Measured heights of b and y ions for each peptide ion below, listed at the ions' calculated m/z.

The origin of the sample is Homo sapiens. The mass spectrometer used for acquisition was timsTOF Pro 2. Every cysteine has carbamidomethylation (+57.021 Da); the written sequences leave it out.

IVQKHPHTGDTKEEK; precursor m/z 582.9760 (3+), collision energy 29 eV
522.751 <100%> (y9^2);
557.294 <48%> (b10^2);
571.278 <60%> (y10^2);
606.372 <33%> (b5);
634.341 <55%> (y5);
703.855 <82%> (y12^2);
817.418 <12%> (y14^2);
907.437 <46%> (y8);
1044.496 <12%> (y9);
1141.548 <37%> (y10)

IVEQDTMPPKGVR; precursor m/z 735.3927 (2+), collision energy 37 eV
331.209 <20%> (y3);
342.202 <29%> (b3);
556.357 <20%> (y5);
653.409 <100%> (y6);
784.450 <69%> (y7);
817.376 <59%> (b7);
885.497 <21%> (y8);
1000.524 <10%> (y9);
1128.583 <22%> (y10);
1257.626 <64%> (y11);
1295.666 <12%> (b12)

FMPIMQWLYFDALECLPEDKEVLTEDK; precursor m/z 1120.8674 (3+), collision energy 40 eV
262.140 <56%> (y2);
279.116 <13%> (b2);
376.169 <47%> (b3);
489.253 <93%> (b4);
492.230 <41%> (y4);
605.314 <97%> (y5);
620.294 <63%> (b5);
651.825 <31%> (y11^2);
704.383 <11%> (y6);
748.352 <77%> (b6);
934.431 <22%> (b7);
1002.478 <22%> (y17^2);
1047.516 <77%> (b8);
1076.012 <24%> (y18^2);
1157.543 <97%> (y19^2);
1210.579 <78%> (b9);
1214.085 <100%> (y20^2);
1307.125 <43%> (y21^2);
1371.154 <52%> (y22^2);
1378.644 <11%> (b22^2);
1435.186 <27%> (b23^2);
1436.675 <64%> (y23^2);
1493.217 <69%> (y24^2);
1541.743 <63%> (y25^2);
1543.711 <52%> (b12)

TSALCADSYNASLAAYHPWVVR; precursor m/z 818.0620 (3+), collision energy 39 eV
189.087 <55%> (b2);
260.124 <24%> (b3);
328.698 <13%> (y5^2);
373.208 <54%> (b4);
478.759 <98%> (y7^2);
514.277 <65%> (y8^2);
533.239 <84%> (b5);
549.796 <100%> (y9^2);
559.335 <56%> (y4);
604.276 <67%> (b6);
649.854 <68%> (y11^2);
656.388 <95%> (y5);
793.447 <17%> (y6);
806.335 <26%> (b8);
924.955 <45%> (y16^2);
956.510 <66%> (y7);
960.474 <60%> (y17^2);
1027.547 <54%> (y8);
1040.465 <61%> (b19^2);
1040.489 <70%> (y18^2);
1083.441 <41%> (b10);
1097.031 <33%> (y19^2);
1098.584 <55%> (y9);
1211.668 <28%> (y10);
1298.700 <13%> (y11);
1369.738 <28%> (y12)

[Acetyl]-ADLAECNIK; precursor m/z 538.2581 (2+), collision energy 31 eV
342.166 <100%> (b3);
374.240 <44%> (y3);
413.203 <19%> (b4);
534.270 <71%> (y4);
542.246 <10%> (b5);
663.313 <94%> (y5);
734.350 <97%> (y6);
847.434 <10%> (y7);
962.461 <34%> (y8)

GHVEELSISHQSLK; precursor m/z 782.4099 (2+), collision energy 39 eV
294.156 <58%> (b3);
347.229 <32%> (y3);
423.199 <100%> (b4);
475.287 <51%> (y4);
552.241 <61%> (b5);
612.346 <75%> (y5);
665.325 <11%> (b6);
699.378 <11%> (y6);
752.357 <18%> (b7);
812.462 <56%> (y7);
865.441 <9%> (b8);
899.495 <37%> (y8);
1141.621 <23%> (y10);
1217.591 <11%> (b11);
1270.664 <41%> (y11);
1369.732 <31%> (y12)

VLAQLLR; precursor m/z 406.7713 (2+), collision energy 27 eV
213.160 <6%> (b2);
288.203 <13%> (y2);
401.287 <20%> (y3);
529.346 <16%> (y4);
600.383 <100%> (y5);
713.467 <25%> (y6)

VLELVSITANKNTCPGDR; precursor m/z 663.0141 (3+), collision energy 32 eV
213.160 <22%> (b2);
342.202 <36%> (b3);
444.220 <51%> (y4);
455.286 <22%> (b4);
474.222 <32%> (y8^2);
531.243 <7%> (y9^2);
554.355 <60%> (b5);
566.762 <25%> (y10^2);
604.251 <17%> (y5);
617.286 <100%> (y11^2);
673.828 <94%> (y12^2);
705.298 <30%> (y6);
717.344 <34%> (y13^2);
766.878 <59%> (y14^2);
819.341 <8%> (y7);
823.420 <7%> (y15^2);
887.941 <64%> (y16^2);
944.483 <16%> (y17^2);
947.436 <7%> (y8);
1061.479 <30%> (y9);
1132.516 <23%> (y10);
1233.564 <36%> (y11);
1433.680 <16%> (y13)

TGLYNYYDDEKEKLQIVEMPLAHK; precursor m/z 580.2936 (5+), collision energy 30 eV
355.209 <9%> (y3);
435.224 <18%> (b4);
468.293 <53%> (y4);
549.267 <11%> (b5);
565.346 <100%> (y5);
696.386 <43%> (y6);
703.913 <8%> (y12^2);
712.330 <21%> (b6);
825.429 <17%> (y7);
924.497 <43%> (y8);
987.478 <30%> (b16^2);
1012.030 <32%> (y17^2);
1101.534 <59%> (b18^2);
1165.640 <9%> (y10);
1278.724 <34%> (y11);
1313.646 <8%> (y21^2);
1406.819 <10%> (y12)